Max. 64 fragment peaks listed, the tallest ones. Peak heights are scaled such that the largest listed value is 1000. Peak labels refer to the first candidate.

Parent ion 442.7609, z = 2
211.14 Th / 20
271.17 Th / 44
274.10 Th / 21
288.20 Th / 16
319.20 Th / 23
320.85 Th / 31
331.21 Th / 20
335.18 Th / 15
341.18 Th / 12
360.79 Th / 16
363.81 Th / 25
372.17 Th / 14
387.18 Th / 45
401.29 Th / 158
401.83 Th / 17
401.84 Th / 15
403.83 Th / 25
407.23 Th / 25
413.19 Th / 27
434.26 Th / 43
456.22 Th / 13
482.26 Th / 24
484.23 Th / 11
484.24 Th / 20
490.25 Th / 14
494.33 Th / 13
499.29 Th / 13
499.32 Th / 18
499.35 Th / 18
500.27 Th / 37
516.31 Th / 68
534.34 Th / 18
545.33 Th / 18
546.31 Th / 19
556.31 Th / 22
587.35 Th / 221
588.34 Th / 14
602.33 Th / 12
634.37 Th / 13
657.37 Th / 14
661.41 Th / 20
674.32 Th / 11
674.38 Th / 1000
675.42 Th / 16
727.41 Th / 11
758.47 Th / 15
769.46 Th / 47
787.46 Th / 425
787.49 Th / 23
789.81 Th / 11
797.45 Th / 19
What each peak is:
* 288.20 = y2
* 401.29 = y3
* 516.31 = y4
* 587.35 = y5
* 674.38 = y6
* 787.46 = y7
* 211.14 = b2
* 484.24 = b5
* 499.29 = y4-17
* 657.37 = y6-17
* 769.46 = y7-18
* 274.10 = SAD internal
Ranking:
- PLSADIIR - 99%
Calculated mass: 883.5127 Da
Mass error: -6.2 ppm
Matched intensity: 72%
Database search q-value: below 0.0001
Source protein: ATP-dependent clp protease ATP-binding subunit ClpA (clpA, A0A0H3C9D6)
Residues whose order the peaks leave open: I7-R8

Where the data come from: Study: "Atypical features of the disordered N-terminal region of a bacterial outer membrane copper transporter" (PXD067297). Species sampled: Caulobacter vibrioides NA1000. Sample details: strain: NA1000; medium: PYE. Digestion enzyme: trypsin. For these measurements the instrument was timsTOF Pro.